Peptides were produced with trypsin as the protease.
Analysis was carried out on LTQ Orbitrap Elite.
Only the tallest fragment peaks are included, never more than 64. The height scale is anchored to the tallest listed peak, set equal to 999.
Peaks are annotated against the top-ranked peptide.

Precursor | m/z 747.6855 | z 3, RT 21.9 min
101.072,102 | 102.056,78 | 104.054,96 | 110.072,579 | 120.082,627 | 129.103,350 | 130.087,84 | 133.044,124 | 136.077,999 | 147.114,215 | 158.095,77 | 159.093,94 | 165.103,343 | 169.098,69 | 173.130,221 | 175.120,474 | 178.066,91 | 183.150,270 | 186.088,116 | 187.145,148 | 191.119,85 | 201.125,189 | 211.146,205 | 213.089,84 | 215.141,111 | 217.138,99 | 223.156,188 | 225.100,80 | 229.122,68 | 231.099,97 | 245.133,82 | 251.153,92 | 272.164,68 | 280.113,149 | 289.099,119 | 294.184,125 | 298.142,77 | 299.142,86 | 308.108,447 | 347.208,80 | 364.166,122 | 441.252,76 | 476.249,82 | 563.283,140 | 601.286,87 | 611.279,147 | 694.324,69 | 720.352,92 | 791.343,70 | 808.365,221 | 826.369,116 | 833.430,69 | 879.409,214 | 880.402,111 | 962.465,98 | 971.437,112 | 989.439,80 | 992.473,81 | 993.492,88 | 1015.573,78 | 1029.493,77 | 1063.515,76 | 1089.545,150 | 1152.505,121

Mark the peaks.
mz,ion
175.120,y1 +R
347.208,y3 +AT
476.249,y4 +E
563.283,y5 +S
694.324,y6 +M
808.365,y7 +N
879.409,y8 +A
1089.545,y10 +PL
201.125,b2 +SL
611.279,b6
826.369,b9 +AGS
989.439,b10 +Y
1152.505,b11 +Y
158.095,y1-NH3
165.103,y3-H2O++
791.343,y7-NH3
971.437,b10-H2O
173.130,a2
183.150,int(PL-CO)
186.088,int(AN)
187.145,int(LT-CO)
211.146,int(PL)
215.141,int(LT)
272.164,int(LTG)
102.056,imm. E
104.054,imm. M
110.072,imm. H
136.077,imm. Y

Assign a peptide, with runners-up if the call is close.
SLTGDHAGSYYPLANMSEATR (99%)

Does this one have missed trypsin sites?
Missed sites: 0.